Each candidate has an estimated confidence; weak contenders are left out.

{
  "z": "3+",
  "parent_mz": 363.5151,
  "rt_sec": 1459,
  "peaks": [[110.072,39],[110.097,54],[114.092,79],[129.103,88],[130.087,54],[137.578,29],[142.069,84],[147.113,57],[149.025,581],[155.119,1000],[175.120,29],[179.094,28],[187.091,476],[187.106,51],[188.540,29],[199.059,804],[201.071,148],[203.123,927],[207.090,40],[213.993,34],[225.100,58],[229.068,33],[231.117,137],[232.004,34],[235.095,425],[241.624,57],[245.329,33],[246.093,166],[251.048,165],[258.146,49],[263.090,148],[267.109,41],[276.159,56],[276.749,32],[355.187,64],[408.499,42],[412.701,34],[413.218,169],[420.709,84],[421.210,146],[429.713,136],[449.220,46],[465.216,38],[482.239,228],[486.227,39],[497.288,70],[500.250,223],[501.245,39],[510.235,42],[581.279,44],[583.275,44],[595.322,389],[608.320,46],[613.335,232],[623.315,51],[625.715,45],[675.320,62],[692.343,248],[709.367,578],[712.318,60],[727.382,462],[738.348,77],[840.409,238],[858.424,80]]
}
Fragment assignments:
m/z 203.12: a2
m/z 709.37: y6-H2O
m/z 727.38: y6
m/z 235.10: internal MM-CO
m/z 595.32: y5-H2O
m/z 840.41: y7-H2O
m/z 613.34: y5
m/z 482.24: y4-H2O
m/z 500.25: y4
m/z 413.22: y3
m/z 246.09: internal MN
m/z 263.09: internal MM
m/z 231.12: b2
m/z 429.71: y7++
m/z 129.10: y1-H2O
m/z 420.71: y7-H2O++
m/z 858.42: y7
m/z 355.19: y6-H2O++
m/z 225.10: internal SH
m/z 147.11: y1
m/z 241.62: y4-H2O++
m/z 276.16: y2
m/z 130.09: y1-NH3
m/z 258.15: y2-H2O
m/z 267.11: internal HE
m/z 207.09: internal SH-H2O
m/z 486.23: y8-H2O++
m/z 110.07: imm. H
Rank 1: VMMNLSHEK, probability 0.99
Modified residues: none; Molecular formula: C45H77N13O14S2; Mass error: +7.4 ppm; From protein: Tyrosine-protein kinase BTK (BTK, Q06187); Precursor neutral mass: 1087.523 Da

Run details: Sampled organism(s): Homo sapiens. Protein digestion was performed with trypsin. The experiment used HCD for fragmentation.